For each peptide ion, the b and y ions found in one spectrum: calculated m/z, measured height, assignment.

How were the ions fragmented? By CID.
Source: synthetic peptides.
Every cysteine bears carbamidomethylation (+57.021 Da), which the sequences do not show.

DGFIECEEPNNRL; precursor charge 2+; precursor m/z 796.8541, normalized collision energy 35
  288.203 (2%) = y2
  320.124 (10%) = b3
  402.246 (3%) = y3
  433.208 (5%) = b4
  516.289 (5%) = y4
  562.251 (8%) = b5
  613.342 (100%) = y5
  637.296 (12%) = y10²⁺
  710.830 (5%) = y11²⁺
  722.281 (19%) = b6
  731.307 (28%) = b12²⁺
  739.341 (5%) = y12²⁺
  742.384 (26%) = y6
  851.324 (11%) = b7
  871.427 (13%) = y7
  980.367 (55%) = b8
  1031.458 (30%) = y8
  1077.419 (1%) = b9
  1160.500 (33%) = y9
  1191.462 (2%) = b10
  1273.584 (5%) = y10
  1305.505 (3%) = b11

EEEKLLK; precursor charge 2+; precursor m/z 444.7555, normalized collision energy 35
  147.113 (63%) = y1
  251.192 (2%) = y4²⁺
  259.092 (27%) = b2
  260.197 (38%) = y2
  315.713 (69%) = y5²⁺
  371.703 (69%) = b6²⁺
  373.281 (58%) = y3
  380.234 (33%) = y6²⁺
  388.135 (13%) = b3
  501.376 (71%) = y4
  516.230 (17%) = b4
  629.314 (8%) = b5
  630.419 (100%) = y5
  742.398 (48%) = b6
  759.461 (10%) = y6

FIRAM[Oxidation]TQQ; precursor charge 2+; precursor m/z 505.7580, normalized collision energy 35
  147.076 (7%) = y1
  261.160 (6%) = b2
  275.135 (4%) = y2
  368.694 (2%) = b6²⁺
  376.183 (11%) = y3
  417.261 (17%) = b3
  432.224 (15%) = y7²⁺
  432.723 (10%) = b7²⁺
  488.298 (100%) = b4
  523.218 (2%) = y4
  594.255 (11%) = y5
  635.333 (20%) = b5
  736.381 (12%) = b6
  750.356 (27%) = y6
  864.440 (80%) = b7

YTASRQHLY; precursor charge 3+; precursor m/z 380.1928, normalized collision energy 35
  182.081 (6%) = y1
  265.118 (18%) = b2
  295.165 (6%) = y2
  402.212 (6%) = y6²⁺
  423.187 (7%) = b4
  437.730 (99%) = y7²⁺
  479.249 (17%) = b8²⁺
  488.254 (100%) = y8²⁺

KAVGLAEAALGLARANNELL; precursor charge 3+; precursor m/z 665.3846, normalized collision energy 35
  245.186 (3%) = y2
  374.229 (2%) = y3
  462.779 (1%) = b10²⁺
  488.271 (2%) = y4
  491.290 (1%) = b11²⁺
  547.832 (3%) = b12²⁺
  583.351 (4%) = b13²⁺
  602.314 (2%) = y5
  696.920 (11%) = b15²⁺
  753.941 (14%) = b16²⁺
  811.467 (22%) = b9
  829.453 (2%) = y7
  875.484 (100%) = b18²⁺
  900.490 (1%) = y8
  924.551 (2%) = b10
  932.026 (33%) = b19²⁺
  933.526 (9%) = y19²⁺

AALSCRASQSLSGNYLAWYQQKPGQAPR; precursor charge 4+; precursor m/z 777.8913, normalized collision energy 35
  473.232 (3%) = b9²⁺
  505.281 (2%) = y9²⁺
  516.748 (10%) = b10²⁺
  528.289 (2%) = y5
  573.290 (6%) = b11²⁺
  586.812 (6%) = y10²⁺
  616.806 (11%) = b12²⁺
  625.342 (9%) = y6
  626.320 (5%) = y16³⁺
  645.317 (2%) = b13²⁺
  655.331 (5%) = y17³⁺
  659.329 (1%) = b6
  679.852 (18%) = y11²⁺
  693.025 (4%) = y18³⁺
  702.338 (5%) = b14²⁺
  715.370 (23%) = y12²⁺
  722.036 (3%) = y19³⁺
  730.366 (3%) = b7
  764.722 (5%) = y20³⁺
  771.912 (3%) = y13²⁺
  783.870 (1%) = b15²⁺
  817.398 (3%) = b8
  828.741 (5%) = b22³⁺
  840.412 (6%) = b16²⁺
  853.444 (12%) = y14²⁺
  869.446 (3%) = y23³⁺
  875.931 (5%) = b17²⁺
  880.099 (1%) = b24³⁺
  881.495 (2%) = y8
  910.466 (12%) = y15²⁺
  922.789 (8%) = y24³⁺
  938.976 (44%) = y16²⁺
  945.457 (4%) = b9
  946.464 (15%) = b26³⁺
  951.800 (24%) = y25³⁺
  968.970 (3%) = b18²⁺
  982.492 (100%) = y17²⁺
  989.495 (14%) = y26³⁺
  1009.554 (1%) = y9
  1032.489 (4%) = b10
  1039.034 (7%) = y18²⁺
  1050.502 (2%) = b19²⁺
  1082.550 (9%) = y19²⁺
  1145.573 (4%) = b11
  1146.580 (4%) = y20²⁺
  1178.561 (2%) = b21²⁺

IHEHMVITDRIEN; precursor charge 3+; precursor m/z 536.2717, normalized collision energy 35
  251.150 (7%) = b2
  262.103 (1%) = y2
  324.650 (14%) = b5²⁺
  374.184 (80%) = b6²⁺
  375.187 (8%) = y3
  380.193 (3%) = b3
  430.726 (52%) = y7²⁺
  480.261 (6%) = y8²⁺
  481.250 (19%) = b8²⁺
  517.252 (13%) = b4
  531.289 (4%) = y4
  545.782 (1%) = y9²⁺
  614.311 (2%) = y10²⁺
  616.814 (11%) = b10²⁺
  646.315 (20%) = y5
  648.292 (18%) = b5
  673.356 (17%) = b11²⁺
  678.832 (14%) = y11²⁺
  737.877 (64%) = b12²⁺
  747.363 (100%) = y6
  860.445 (51%) = y7
  959.516 (4%) = y8

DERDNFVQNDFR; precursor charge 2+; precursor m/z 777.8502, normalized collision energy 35
  322.187 (38%) = y2
  401.178 (2%) = b3
  516.205 (6%) = b4
  630.248 (2%) = b5
  655.815 (10%) = y10²⁺
  679.316 (2%) = y5
  720.337 (100%) = y11²⁺
  876.385 (2%) = b7
  925.453 (1%) = y7
  1004.443 (1%) = b8
  1039.496 (9%) = y8
  1118.486 (14%) = b9
  1154.522 (2%) = y9
  1233.513 (57%) = b10
  1380.582 (2%) = b11

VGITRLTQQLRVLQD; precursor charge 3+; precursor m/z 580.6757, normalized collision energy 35
  262.103 (7%) = y2
  371.229 (1%) = b4
  375.187 (3%) = y3
  435.264 (5%) = b8²⁺
  474.256 (3%) = y4
  499.293 (15%) = b9²⁺
  500.283 (3%) = y8²⁺
  527.330 (10%) = b5
  550.807 (3%) = y9²⁺
  555.835 (7%) = b10²⁺
  630.357 (7%) = y5
  633.886 (14%) = b11²⁺
  640.414 (2%) = b6
  683.420 (19%) = b12²⁺
  685.399 (2%) = y11²⁺
  735.923 (7%) = y12²⁺
  739.962 (94%) = b13²⁺
  741.462 (5%) = b7
  743.441 (4%) = y6
  792.465 (9%) = y13²⁺
  803.991 (100%) = b14²⁺
  820.976 (12%) = y14²⁺
  869.520 (1%) = b8
  871.500 (3%) = y7

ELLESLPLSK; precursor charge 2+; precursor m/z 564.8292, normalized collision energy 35
  234.145 (5%) = y2
  243.134 (26%) = b2
  347.229 (3%) = y3
  356.218 (5%) = b3
  444.282 (100%) = y4
  485.261 (6%) = b4
  500.308 (1%) = y9²⁺
  557.366 (12%) = y5
  572.293 (2%) = b5
  644.398 (70%) = y6
  685.377 (9%) = b6
  773.440 (48%) = y7
  886.524 (26%) = y8